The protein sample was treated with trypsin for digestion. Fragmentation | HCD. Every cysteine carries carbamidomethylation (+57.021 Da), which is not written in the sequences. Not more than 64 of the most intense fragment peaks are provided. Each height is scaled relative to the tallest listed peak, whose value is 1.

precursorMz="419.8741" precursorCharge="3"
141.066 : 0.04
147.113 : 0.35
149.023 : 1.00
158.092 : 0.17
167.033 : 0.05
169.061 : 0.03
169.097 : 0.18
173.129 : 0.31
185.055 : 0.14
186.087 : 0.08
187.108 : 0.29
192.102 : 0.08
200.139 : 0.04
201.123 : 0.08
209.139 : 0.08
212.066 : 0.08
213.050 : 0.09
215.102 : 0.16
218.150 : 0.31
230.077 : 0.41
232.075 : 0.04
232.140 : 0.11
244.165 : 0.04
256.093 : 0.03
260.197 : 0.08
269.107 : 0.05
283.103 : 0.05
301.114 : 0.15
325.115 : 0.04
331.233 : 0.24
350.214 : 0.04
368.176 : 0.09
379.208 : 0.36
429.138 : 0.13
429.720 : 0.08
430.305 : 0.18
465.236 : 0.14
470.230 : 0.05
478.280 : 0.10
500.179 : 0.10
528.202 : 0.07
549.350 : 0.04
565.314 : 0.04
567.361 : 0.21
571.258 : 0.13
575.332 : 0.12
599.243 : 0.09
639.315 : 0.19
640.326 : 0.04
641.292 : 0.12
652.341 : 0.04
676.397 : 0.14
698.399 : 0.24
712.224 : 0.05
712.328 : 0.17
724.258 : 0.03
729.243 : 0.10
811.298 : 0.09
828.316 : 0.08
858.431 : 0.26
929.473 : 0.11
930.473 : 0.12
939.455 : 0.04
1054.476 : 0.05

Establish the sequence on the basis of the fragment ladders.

Precursor neutral mass is 1256.600 Da (m/z 419.8741, charge state 3+).

In the y series, reading runs from the C-terminus and begins at water plus a proton (19.018):
y1 147.113: +128.095 = K
y2 218.150: +71.037 = A
y3 331.233: +113.083 = L/I
y4 430.305: +99.072 = V
y5 567.361: +137.056 = H
y6 698.399: +131.038 = M
y7 858.431: +160.032 = C(+57.02)
y8 929.473: +71.042 = A
MH+ exceeds the last y ion by 328.13, corresponding to a gap (residues unknown)

For the b series, read from the N-terminus and start from a proton (1.007):
b2 215.102: +214.095 = possibly D + V (order not shown)
b? 828.316: +613.214 = a gap (residues unknown)

Between the cleavages of b 215.102 and y 929.473, by the precursor mass: 114.04 = N

That gives (214.095 Da)NACMHVLAK; these steps do not settle the rest. Any L could be I.

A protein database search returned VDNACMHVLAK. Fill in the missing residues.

- VD: calculated 214.095, observed 214.095
The peptide's calculated mass is 1256.601 Da.

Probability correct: 0.99
Peak assignments: y1+ (147.113), a2+ (187.108), y2-H2O+ (200.139), y2-NH3+ (201.123), b2+ (215.102), y2+ (218.150), internal-DNA (301.114), y3+ (331.233), internal-MHV (368.176), internal-CMH (429.138), y7++ (429.720), y4+ (430.305), y8++ (465.236), internal-CMHV (528.202), y5+ (567.361), y10-NH3++ (571.258), y6+ (698.399), b7+ (828.316), y7+ (858.431), y8+ (929.473), y8+ M+1 (930.473)